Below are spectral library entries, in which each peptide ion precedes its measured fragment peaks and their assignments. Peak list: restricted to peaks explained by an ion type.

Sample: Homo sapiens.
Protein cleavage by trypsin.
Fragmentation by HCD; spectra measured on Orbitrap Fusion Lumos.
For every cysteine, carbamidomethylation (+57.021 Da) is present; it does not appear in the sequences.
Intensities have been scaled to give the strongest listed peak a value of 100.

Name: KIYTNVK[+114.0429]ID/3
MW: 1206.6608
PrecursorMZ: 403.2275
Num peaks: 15
116.03 15 y1-H2O
134.04 100 y1
136.08 46 Y immonium
247.13 34 y2
379.16 15 internal YTN
405.25 21 b3
478.23 24 internal YTNV
488.29 18 b4-H2O
489.27 30 y3
506.30 22 b4
603.32 44 b5-NH3
620.34 22 b5
691.41 16 a6
702.38 15 y5
719.41 62 b6
Confidence: almost certain

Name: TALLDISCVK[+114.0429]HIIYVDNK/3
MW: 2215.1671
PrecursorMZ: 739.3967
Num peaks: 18
173.09 81 b2
185.13 17 internal AL
199.18 23 internal LL-CO
227.17 19 internal LL
244.13 14 y2-NH3
261.16 62 y2
286.18 70 b3
376.18 45 y3
638.31 40 y5
751.40 16 y6
795.41 72 y12^2
851.95 30 y13^2
852.45 41 y13^2 M+1
909.47 100 y14^2
966.01 78 y15^2
1001.54 20 y8
1022.56 20 y16^2
1243.67 20 y9
Confidence: almost certain

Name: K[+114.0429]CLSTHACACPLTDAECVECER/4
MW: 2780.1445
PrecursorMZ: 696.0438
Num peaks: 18
426.67 24 y6^2
427.22 19 internal PLTD
464.19 30 y3
572.25 22 b9^2
593.23 92 y4
652.27 100 b10^2
692.30 78 y5
700.79 23 b11^2
757.34 42 b12^2
807.86 16 b13^2
852.33 80 y6
865.37 23 b14^2
900.89 25 b15^2
965.42 20 b16^2
981.37 50 y7
1167.43 21 y9
1268.49 24 y10
1303.53 26 b10
Confidence: almost certain